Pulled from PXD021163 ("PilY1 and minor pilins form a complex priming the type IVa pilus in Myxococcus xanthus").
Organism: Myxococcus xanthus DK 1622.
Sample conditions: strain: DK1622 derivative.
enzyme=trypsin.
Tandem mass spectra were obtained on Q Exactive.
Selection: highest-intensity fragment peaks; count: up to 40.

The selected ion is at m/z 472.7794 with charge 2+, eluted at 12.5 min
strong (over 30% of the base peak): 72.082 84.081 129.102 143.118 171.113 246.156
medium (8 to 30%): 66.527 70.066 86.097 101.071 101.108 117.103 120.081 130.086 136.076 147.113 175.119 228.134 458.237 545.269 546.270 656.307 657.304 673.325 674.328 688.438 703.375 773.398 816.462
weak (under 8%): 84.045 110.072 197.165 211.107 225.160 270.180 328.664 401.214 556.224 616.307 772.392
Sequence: KLGVEAATR [90%]
Mods: none
Molecular formula: C40H73N13O13
Calculated mass: 943.5451 Da
Share of listed intensity explained: 32%
Cleavages seen: 3 of 8
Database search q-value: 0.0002
Source protein: TIGR02265 family protein (MXAN_5830, Q1D056)
Position in protein: 36-44
Residues the ladder does not order: G3-T8
Annotation:
ion	m/z
imm(V)	72.082
imm(K-NH3)	84.081
imm(L/I)	86.097
y7	703.375
y1	175.119
y8	816.462
a1	101.108
imm(E-H2O)	84.045
b2-NH3	225.160
y4-NH3	401.214
Likely also present: AVVQSPDAR/2 at m/z 471.75, with b2 171.113, y2 246.156, b3 270.180, y4 458.237, y5 545.269, y6 673.325, y7 772.392